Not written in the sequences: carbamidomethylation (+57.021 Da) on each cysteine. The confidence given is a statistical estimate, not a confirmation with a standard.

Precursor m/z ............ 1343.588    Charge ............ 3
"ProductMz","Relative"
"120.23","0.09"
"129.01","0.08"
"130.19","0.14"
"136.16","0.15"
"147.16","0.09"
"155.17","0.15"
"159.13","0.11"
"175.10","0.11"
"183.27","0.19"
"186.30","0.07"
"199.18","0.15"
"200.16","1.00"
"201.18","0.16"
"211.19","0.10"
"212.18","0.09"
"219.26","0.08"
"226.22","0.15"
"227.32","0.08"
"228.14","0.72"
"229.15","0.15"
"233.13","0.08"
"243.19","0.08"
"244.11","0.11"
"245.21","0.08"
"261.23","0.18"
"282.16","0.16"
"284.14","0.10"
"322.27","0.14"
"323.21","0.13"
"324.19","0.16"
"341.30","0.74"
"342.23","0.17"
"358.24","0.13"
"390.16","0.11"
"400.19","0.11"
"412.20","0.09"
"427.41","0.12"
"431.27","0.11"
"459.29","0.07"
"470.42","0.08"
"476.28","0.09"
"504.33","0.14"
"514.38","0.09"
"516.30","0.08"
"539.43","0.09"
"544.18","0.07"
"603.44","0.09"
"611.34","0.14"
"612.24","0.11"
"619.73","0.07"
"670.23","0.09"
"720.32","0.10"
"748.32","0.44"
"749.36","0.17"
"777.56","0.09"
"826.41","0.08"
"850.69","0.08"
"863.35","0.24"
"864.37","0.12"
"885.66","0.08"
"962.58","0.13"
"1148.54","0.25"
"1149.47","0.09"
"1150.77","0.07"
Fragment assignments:
y1 +R: 175.10
y2 +F: 322.27
y3^2 +E: 226.22
y4 +C: 611.34
y5 +H: 748.32
y6 +D: 863.35
y7 +V: 962.58
y8 +W: 1148.54
b2 +NL: 228.14
b3 +I: 341.30
b2-NH3: 211.19
b4-H2O: 470.42
a2: 200.16
Imm-F: 120.23
Imm-Y: 136.16
Imm-W: 159.13
y5 isotope: 749.36
y6 isotope: 864.37
y8 isotope: 1149.47
Putative peptide: NLIFEGPGAYDTDGWDNAILDECTNVWVDHCEFR [very likely, 90%]
Modifications: only the fixed ones
Elemental formula: C177H250N46O59S2
Monoisotopic mass: 4027.7418 Da
Bond coverage: 10 of 33
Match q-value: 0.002
Order taken from the database: N1-L2, F4-V26

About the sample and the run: The sample was prepared from Flavobacterium sp. 316. Cultures in Minimal A medium (glucose) with 1.4 mM or 50 µM KH2PO4, harvested mid-exponential (~18 h); tryptic peptides, nanoLC reversed phase C18 (PepMap), Orbitrap Fusion, HCD with ion trap MS2, label-free quantification (MaxQuant). Sample conditions: strain: DSM2064 (UW101); treatment: phosphate replete; dose: 1.4 mM KH2PO4; medium: Minimal A medium with glucose. The proteins were cleaved with trypsin. Analysis was carried out on Orbitrap Fusion ETD. Expect fragment mass errors of up to 0.5 m/z.